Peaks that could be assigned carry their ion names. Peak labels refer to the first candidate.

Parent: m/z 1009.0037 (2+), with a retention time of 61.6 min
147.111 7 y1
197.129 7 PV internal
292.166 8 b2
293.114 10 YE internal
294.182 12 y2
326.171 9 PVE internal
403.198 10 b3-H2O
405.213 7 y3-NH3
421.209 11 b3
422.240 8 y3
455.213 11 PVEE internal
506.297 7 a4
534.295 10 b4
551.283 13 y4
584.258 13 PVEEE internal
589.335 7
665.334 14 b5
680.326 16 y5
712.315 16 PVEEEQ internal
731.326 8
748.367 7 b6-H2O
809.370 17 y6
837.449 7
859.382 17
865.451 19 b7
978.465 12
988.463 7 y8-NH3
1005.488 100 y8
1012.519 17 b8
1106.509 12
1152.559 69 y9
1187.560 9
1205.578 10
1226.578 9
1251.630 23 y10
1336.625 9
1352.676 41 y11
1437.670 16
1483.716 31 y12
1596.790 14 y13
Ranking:
- KYELMTVFPVEEEQFK, 0.99
Modifications: none; Molecular formula: C94H141N19O28S; Mass error: +0.7 ppm; Intensity explained: 82%; Bonds covered: 13 of 15; Observed mass: 2015.993 Da

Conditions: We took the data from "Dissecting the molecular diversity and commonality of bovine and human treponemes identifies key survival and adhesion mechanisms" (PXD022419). Experimental condition: organism: Treponema phagedenis; material: cell pellet. Protease used: trypsin. The instrument used was Q Exactive.